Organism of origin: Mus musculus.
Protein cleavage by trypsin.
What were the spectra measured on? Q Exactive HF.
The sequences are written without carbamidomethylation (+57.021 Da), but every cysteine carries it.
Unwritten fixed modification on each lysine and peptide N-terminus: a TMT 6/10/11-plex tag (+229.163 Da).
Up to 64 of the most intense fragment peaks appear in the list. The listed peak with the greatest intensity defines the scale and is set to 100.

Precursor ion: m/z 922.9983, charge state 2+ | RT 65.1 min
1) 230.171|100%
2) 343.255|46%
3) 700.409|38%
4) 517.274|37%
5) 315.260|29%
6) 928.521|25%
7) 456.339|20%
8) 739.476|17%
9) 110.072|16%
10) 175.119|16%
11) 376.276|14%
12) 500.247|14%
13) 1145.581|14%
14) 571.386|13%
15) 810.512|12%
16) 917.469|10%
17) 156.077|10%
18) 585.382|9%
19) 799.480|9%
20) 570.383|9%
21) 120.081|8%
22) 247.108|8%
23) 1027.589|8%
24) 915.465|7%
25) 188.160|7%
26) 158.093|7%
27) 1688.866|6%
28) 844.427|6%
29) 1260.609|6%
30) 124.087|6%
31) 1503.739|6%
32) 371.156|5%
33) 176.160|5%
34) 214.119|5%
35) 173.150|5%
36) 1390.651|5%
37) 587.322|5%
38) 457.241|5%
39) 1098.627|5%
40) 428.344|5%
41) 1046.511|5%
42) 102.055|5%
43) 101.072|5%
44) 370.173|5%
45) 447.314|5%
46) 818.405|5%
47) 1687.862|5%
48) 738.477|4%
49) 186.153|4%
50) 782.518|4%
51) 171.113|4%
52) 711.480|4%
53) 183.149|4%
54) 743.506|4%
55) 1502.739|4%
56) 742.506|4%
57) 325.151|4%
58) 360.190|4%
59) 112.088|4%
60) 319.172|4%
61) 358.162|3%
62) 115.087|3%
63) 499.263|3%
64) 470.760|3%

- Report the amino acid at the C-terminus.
  R, arginine.

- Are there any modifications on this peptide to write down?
  No, none to report.

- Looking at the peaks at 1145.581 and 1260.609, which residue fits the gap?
  The gap is 115.028, which matches aspartate (D), residue mass 115.027.

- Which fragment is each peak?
  175.119 y1 +R | 319.172 y3 +GS | 517.274 y5 +PT | 818.405 y8 +ATE | 917.469 y9 +V | 1046.511 y10 +E | 1145.581 y11 +V | 1260.609 y12 +D | 1502.739 y14 +LE | 343.255 b1 +L | 456.339 b2 +L | 585.382 b3 +E | 700.409 b4 +D | 799.480 b5 +V | 928.521 b6 +E | 1027.589 b7 +V | 1098.627 b8 +A | 158.093 y1-NH3 | 499.263 y5-H2O | 500.247 y5-NH3 | 315.260 a1 | 428.344 a2 | 171.113 int(VA) | 358.162 int(LED) | 102.055 imm(E) | 112.088 imm(R-NH3) | 230.171 cleaved tag | 1503.739 y14 isotope

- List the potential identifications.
  LLEDVEVATEPTGSR
Conf.: very strong
Close rivals: n/a